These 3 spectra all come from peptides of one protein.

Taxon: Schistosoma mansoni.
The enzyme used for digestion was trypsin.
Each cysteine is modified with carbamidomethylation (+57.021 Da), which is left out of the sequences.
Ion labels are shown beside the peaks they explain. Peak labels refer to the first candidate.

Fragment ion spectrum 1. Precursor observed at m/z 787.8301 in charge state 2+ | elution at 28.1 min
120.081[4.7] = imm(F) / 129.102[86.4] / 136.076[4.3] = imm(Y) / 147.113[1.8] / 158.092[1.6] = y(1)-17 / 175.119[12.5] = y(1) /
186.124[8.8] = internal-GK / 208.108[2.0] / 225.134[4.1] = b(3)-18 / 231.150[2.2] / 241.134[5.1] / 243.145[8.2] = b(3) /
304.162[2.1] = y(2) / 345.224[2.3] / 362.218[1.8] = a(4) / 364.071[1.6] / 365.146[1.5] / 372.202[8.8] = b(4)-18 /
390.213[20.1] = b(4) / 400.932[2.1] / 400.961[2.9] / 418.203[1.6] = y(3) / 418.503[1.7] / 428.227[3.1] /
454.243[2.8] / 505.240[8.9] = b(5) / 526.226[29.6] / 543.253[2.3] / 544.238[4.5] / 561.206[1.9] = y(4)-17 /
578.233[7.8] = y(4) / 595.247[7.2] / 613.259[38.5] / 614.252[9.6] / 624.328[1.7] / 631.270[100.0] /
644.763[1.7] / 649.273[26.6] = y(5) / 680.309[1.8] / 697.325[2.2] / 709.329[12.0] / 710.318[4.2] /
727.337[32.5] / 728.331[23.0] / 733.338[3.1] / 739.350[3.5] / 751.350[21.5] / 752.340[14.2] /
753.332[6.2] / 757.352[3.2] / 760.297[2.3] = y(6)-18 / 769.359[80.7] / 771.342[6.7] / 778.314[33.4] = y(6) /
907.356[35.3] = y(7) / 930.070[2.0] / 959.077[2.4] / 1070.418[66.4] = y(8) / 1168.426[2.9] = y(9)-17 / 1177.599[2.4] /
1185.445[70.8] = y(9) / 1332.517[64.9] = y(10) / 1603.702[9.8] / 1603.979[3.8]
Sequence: GGKFDYEEACNER (confidence 0.99)

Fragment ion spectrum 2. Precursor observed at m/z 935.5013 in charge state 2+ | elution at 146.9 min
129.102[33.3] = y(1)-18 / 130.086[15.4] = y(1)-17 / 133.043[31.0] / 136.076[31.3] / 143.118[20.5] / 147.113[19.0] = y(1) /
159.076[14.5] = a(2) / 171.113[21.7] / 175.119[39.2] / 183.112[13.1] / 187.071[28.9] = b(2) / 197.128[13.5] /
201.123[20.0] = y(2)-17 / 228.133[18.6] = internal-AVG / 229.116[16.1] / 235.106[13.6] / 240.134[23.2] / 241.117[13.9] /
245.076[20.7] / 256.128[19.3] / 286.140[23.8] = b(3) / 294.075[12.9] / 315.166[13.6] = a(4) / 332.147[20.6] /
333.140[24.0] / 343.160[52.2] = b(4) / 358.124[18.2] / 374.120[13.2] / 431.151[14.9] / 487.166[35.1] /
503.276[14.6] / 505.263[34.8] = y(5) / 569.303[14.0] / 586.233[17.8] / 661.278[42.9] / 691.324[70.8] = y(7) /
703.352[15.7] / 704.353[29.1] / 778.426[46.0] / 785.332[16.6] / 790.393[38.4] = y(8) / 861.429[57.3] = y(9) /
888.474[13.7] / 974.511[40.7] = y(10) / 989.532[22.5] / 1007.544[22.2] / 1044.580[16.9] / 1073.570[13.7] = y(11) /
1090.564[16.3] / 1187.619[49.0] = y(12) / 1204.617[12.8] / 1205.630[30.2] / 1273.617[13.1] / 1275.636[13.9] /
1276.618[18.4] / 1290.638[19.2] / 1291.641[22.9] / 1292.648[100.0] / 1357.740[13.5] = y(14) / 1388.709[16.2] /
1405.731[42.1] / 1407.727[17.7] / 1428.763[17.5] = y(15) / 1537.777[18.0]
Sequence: DAVGVAGINVLAVGESEAAK (confidence 0.99)

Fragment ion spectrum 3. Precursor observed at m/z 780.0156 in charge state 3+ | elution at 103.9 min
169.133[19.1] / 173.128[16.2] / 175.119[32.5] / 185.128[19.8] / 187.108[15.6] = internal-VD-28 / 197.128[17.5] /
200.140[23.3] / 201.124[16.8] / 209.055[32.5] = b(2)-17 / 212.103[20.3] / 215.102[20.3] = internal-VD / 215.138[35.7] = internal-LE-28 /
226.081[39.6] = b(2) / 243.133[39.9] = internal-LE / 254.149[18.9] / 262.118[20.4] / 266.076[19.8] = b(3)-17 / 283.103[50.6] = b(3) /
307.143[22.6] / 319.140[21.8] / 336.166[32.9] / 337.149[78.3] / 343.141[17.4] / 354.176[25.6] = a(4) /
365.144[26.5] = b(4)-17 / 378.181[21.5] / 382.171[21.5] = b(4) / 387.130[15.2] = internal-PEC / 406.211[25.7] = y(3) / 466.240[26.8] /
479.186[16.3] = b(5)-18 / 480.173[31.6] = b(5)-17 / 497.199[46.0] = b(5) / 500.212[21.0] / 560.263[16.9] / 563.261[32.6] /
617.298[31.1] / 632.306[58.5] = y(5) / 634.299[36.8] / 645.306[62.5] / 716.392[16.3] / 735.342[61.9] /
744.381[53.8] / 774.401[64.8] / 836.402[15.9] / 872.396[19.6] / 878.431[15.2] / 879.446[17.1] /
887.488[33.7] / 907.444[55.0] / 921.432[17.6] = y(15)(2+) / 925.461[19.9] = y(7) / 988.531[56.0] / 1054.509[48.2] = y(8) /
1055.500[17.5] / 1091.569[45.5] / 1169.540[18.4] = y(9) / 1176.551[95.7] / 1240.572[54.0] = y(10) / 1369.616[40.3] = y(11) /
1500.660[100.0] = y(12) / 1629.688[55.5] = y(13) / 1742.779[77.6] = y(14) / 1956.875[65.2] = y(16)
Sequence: [Gln->pyro-Glu]-QNGVDVLEMEADERHPECVK (confidence 0.99)

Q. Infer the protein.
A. Dimethylargininase (A0A5K4F1Q9).

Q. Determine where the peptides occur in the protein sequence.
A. GGKFDYEEACNER (33-45), QNGVDVLEMEADERHPECVK (54-73), DAVGVAGINVLAVGESEAAK (175-194).

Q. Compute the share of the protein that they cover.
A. 53 of 287 amino acid residues (18%).